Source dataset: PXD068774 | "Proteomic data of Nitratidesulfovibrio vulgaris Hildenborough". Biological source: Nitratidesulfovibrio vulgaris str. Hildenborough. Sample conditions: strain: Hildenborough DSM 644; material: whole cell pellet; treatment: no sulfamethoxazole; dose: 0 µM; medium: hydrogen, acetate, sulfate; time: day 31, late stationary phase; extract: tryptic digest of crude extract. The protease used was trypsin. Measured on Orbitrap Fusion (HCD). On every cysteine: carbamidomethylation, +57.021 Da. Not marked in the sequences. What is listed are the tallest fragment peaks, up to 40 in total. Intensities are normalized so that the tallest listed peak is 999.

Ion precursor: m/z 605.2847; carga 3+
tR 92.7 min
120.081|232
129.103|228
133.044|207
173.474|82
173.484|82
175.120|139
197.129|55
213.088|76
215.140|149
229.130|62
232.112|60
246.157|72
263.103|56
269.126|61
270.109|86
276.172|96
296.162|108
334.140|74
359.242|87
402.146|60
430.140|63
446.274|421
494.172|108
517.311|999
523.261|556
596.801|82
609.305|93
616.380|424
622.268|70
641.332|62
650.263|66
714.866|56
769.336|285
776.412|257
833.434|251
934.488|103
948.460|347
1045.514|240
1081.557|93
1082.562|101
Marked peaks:
175.12	y1 +R
246.16	y2 +A
359.24	y3 +I
446.27	y4 +S
517.31	y5 +A
616.38	y6 +V
776.41	y7 +C
833.43	y8 +G
948.46	y9 +N[Deamidated]
1045.51	y10 +P
523.26	y10++
276.17	b2 +FK
609.31	b5 +FDA
769.34	b6 +C
229.13	y2-NH3
213.09	internal PN[Deamidated]
263.10	internal FD
270.11	internal PN[Deamidated]G
334.14	internal FDA
430.14	internal CPN[Deamidated]G
494.17	internal FDAC
120.08	immonium F
133.04	immonium C(cam)
First choice: FKFDACPN[Deamidated]GCVASIAR - firm, 98%
Chemical formula: C78H120N22O24S2 | Theoretical neutral mass: 1812.8287 Da | Precursor error: +2.0 ppm | Explained intensity: 77% | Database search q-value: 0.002